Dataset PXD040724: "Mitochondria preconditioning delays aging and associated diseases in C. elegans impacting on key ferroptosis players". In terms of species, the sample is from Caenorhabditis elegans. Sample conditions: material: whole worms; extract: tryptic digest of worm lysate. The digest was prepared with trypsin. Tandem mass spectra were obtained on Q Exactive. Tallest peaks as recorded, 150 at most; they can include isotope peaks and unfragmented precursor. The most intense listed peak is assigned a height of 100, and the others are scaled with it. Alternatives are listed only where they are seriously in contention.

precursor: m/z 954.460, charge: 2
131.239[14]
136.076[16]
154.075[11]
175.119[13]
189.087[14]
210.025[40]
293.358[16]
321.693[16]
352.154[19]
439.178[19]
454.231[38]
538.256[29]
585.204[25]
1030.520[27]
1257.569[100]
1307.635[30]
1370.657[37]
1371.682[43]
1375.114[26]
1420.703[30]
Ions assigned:
- y12, 1257.569
- y4, 454.231
- y13, 1370.657
- b5, 538.256
- b4, 439.178
- immonium Y, 136.076
- b2, 189.087
Putative IDs:
  STSYVIGNDATTMIGYSK	probable, 90%
Mods: none | Elemental formula: C82H130N20O30S | Protein: CUB-like domain-containing protein (CELE_F35E12.10, O02362) | Protein positions: 232-249 | Observed mass: 1906.905 Da